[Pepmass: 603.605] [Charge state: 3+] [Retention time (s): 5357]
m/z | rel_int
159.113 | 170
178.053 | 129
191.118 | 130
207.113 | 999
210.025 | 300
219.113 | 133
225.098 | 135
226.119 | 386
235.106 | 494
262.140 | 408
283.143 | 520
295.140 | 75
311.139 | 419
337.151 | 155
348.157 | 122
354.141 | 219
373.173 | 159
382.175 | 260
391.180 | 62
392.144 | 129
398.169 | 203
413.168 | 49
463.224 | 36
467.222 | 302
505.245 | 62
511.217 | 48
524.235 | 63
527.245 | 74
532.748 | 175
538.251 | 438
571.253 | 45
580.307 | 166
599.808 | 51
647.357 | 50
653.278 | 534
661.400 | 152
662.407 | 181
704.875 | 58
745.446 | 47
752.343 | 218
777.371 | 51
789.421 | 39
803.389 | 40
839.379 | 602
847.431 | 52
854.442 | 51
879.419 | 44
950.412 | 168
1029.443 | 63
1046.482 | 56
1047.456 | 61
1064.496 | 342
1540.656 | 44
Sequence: AYYFAEPQSVDFEDK, probability 0.99
Modified residues: none
Chemical formula: C84H113N17O28
Calculated monoisotopic mass: 1807.7941 Da
Bond coverage: 9 of 14
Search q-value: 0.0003
Protein: Heparin cofactor 2 (LOC106580206, A0A1S3NM66)
Residues: 256-270
Neutral mass: 1807.793 Da
Order taken from the database: A1-Y2, F4-E6, P7-Q8, D14-K15
Fragment ions: 191.118 is internal FA-CO; 207.113 is a2; 219.113 is internal FA; 226.119 is internal PQ; 235.106 is b2; 262.140 is y2; 283.143 is internal YF-CO; 311.139 is internal YF; 348.157 is internal FAE; 373.173 is y3-H2O; 382.175 is internal YFA; 391.180 is y3; 392.144 is internal DFE; 398.169 is b3; 511.217 is internal YFAE; 524.235 is y9-NH3++; 527.245 is internal PQSVD; 532.748 is y9++; 538.251 is y4; 653.278 is y5; 752.343 is y6; 839.379 is y7; 950.412 is y8-NH3; 1046.482 is y9-H2O; 1047.456 is y9-NH3; 1064.496 is y9

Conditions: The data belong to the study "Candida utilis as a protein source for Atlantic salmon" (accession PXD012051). The sample comes from Salmo salar. Recorded for this sample: material: blood plasma. Enzyme used for proteolysis: trypsin. The instrument in this experiment was Q Exactive.